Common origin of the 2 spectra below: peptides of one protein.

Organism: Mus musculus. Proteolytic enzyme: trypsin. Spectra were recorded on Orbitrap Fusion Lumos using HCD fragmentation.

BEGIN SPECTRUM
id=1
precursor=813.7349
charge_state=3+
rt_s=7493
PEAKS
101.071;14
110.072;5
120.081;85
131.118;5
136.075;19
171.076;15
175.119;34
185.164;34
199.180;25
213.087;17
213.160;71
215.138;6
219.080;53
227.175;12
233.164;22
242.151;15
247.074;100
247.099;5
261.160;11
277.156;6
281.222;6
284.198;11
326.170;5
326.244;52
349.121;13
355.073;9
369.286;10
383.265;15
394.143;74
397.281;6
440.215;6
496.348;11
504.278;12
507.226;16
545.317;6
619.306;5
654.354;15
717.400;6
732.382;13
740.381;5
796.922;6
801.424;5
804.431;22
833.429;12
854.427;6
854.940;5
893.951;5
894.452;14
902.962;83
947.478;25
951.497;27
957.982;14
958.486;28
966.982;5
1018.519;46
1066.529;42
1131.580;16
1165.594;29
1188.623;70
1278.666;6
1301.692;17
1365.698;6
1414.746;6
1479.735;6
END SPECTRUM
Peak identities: 175.119 = y(1) +R | 545.317 = y(4) +NQK | 717.400 = y(6) +TA | 804.431 = y(7) +S | 951.497 = y(8) +F | 1066.529 = y(9) +D | 1165.594 = y(10) +V | 1278.666 = y(11) +L | 1365.698 = y(12) +S | 740.381 = y(13)²⁺ +N | 796.922 = y(14)²⁺ +L | 854.427 = y(15)²⁺ +D | 902.962 = y(16)²⁺ +P | 966.982 = y(17)²⁺ +Q | 247.074 = b(2) +DM | 394.143 = b(3) +F | 507.226 = b(4) +L | 893.951 = y(16)-H2O²⁺ | 894.452 = y(16)-NH3²⁺ | 957.982 = y(17)-H2O²⁺ | 958.486 = y(17)-NH3²⁺ | 219.080 = a(2) | 185.164 = internal LV-CO | 213.087 = internal PD | 213.160 = internal LV | 233.164 = internal FL-CO | 242.151 = internal LQ | 261.160 = internal FL | 326.170 = internal PDL | 440.215 = internal PDLN | 101.071 = immonium Q | 120.081 = immonium F
Leading candidate: DMFLQPDLNSLVDFSTANQKR, probability 0.99

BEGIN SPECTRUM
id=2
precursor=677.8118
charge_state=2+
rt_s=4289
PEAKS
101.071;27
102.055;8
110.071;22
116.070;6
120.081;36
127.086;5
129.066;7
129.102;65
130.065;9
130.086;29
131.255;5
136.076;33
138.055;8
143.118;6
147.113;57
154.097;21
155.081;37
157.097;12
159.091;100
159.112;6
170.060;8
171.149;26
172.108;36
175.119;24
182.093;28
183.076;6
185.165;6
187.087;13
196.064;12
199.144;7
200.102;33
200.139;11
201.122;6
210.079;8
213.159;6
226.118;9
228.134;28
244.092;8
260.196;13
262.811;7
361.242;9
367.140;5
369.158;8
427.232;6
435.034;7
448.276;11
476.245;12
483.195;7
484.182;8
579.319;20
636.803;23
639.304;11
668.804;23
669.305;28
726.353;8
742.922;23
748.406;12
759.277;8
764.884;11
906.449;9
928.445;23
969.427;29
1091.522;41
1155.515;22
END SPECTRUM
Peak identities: 147.113 = y(1) +K | 260.196 = y(2) +L | 361.242 = y(3) +T | 448.276 = y(4) +S | 579.319 = y(5) +M | 726.353 = y(6) +M[Oxidation] | 969.427 = y(8) +DQ | 1155.515 = y(9) +W | 200.102 = b(2) +QA | 129.102 = y(1)-H2O | 130.086 = y(1)-NH3 | 1091.522 = y(9)-CH4SO | 182.093 = b(2)-H2O | 183.076 = b(2)-NH3 | 369.158 = b(3)-NH3 | 483.195 = b(4)-H2O | 484.182 = b(4)-NH3 | 759.277 = b(6)-NH3 | 101.071 = a(1) | 172.108 = a(2) | 668.804 = prec-H2O²⁺ | 244.092 = internal DQ | 159.091 = immonium W | 669.305 = prec-H2O²⁺ isotope
Leading candidate: QAWDQM[Oxidation]MSTLK, probability 0.99

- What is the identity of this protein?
  Myb-binding protein 1A (Mybbp1a, Q7TPV4).

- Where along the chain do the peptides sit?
  DMFLQPDLNSLVDFSTANQKR (410-430), QAWDQMMSTLK (569-579).

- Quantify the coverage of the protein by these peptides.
  In residues: 32 of 1344, or 2%.